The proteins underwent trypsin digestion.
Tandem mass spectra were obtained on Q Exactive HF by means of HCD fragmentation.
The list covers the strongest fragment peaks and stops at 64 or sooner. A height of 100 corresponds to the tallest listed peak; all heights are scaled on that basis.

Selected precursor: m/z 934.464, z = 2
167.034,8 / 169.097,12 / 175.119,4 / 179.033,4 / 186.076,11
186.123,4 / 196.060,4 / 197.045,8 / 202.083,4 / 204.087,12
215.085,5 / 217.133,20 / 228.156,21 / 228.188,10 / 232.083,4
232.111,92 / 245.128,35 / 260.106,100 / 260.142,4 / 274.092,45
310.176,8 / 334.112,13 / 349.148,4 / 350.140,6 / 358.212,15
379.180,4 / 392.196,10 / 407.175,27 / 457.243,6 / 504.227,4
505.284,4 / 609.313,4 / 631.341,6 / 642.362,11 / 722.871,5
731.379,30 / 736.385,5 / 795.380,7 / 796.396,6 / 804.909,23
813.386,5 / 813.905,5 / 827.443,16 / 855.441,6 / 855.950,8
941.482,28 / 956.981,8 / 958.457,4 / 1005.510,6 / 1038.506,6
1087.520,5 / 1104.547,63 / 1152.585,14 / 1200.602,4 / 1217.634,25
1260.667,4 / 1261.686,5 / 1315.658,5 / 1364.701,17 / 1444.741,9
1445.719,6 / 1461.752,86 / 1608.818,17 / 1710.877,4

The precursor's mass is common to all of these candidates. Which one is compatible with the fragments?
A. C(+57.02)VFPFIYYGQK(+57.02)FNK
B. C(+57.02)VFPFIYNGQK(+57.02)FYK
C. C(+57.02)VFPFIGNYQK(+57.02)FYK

(B)

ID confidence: good
Fragment ions:
- 260.11: b2
- 232.11: a2
- 1461.75: y11
- 1104.55: y8
- 245.13: FP internal
- 731.38: y11++
- 941.48: y7
- 407.18: b3
- 1217.63: y9
- 804.91: y12++
- 217.13: FP-CO internal
- 1608.82: y12
- 1364.70: y10
- 827.44: y6
- 358.21: PFI internal
- 642.36: y4
- 392.20: FPF internal
- 310.18: y2
- 457.24: y3
- 796.40: y12-NH3++
- 1087.52: y8-NH3
- 722.87: y11-NH3++
- 379.18: a3
- 609.31: y9++
- 505.28: FPFI internal
- 504.23: b4
- 1200.60: y9-NH3